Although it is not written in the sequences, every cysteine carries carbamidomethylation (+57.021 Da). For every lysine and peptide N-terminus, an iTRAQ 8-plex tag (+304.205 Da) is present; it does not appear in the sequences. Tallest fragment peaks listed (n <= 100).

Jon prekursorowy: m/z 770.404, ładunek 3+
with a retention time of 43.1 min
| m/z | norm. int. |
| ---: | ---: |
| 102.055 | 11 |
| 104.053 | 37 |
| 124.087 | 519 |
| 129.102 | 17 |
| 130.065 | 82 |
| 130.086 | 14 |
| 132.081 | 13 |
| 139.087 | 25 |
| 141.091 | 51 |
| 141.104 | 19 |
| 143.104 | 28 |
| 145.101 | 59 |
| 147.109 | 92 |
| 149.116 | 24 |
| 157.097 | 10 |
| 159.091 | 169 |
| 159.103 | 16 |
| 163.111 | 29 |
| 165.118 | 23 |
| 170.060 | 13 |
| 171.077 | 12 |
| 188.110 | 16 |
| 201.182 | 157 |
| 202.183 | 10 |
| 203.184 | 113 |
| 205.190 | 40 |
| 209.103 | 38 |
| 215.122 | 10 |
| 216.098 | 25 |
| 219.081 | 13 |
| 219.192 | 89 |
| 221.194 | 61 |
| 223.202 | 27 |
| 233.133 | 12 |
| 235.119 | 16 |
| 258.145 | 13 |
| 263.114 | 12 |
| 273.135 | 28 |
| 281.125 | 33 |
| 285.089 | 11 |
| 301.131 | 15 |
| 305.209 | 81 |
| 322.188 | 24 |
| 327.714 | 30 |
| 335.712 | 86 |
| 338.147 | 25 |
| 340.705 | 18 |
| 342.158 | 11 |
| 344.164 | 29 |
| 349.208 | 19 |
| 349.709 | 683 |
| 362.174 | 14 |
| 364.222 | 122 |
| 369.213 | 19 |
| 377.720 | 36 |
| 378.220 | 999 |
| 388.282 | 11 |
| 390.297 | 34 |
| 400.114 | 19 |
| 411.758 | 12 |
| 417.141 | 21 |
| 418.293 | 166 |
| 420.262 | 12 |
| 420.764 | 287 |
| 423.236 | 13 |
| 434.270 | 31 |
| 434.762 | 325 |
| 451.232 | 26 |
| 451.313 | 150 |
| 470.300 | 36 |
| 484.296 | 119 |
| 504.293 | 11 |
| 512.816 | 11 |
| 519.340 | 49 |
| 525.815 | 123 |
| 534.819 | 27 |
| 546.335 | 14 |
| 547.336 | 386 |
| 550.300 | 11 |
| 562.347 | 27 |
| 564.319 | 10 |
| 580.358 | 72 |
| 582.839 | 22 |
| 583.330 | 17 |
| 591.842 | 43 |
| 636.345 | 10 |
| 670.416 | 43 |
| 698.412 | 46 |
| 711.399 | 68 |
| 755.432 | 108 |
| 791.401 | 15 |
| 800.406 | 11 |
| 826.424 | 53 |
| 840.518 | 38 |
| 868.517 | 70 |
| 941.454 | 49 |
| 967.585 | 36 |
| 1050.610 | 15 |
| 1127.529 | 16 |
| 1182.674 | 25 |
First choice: IEHGIITNWDDMEK
ID confidence: 0.99
Mods: only the fixed ones
Elemental formula: C88[13C]14H161N25[15N]2O31S
Calculated mass: 2308.1983 Da
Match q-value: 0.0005
Neutral mass: 2308.190 Da
Order not fixed by the main ion series: H3-I6
Interpreted peaks: 102.055 = imm E; 104.053 = imm M; 159.091 = imm W; 305.209 = tag ion; 390.297 = a1; 417.141 = internal-WDD; 418.293 = b1; 451.313 = y1; 484.296 = b6^2+; 519.340 = a2; 525.815 = b7-H2O^2+; 534.819 = b7^2+; 547.336 = b2; 562.347 = y2-H2O; 580.358 = y2; 582.839 = b8-H2O^2+; 583.330 = b8-NH3^2+; 591.842 = b8^2+; 711.399 = y3; 826.424 = y4; 941.454 = y5; 967.585 = b6; 1127.529 = y6; 1182.674 = b8

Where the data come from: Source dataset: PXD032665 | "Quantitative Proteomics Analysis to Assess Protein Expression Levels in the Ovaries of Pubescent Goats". The sample was taken from Capra hircus. Recorded for this sample: strain: Anhui white goat; material: ovary; itraq mix: prepubertal and pubertal ovaries. The enzyme used for digestion was trypsin. MS/MS acquired on Q Exactive HF.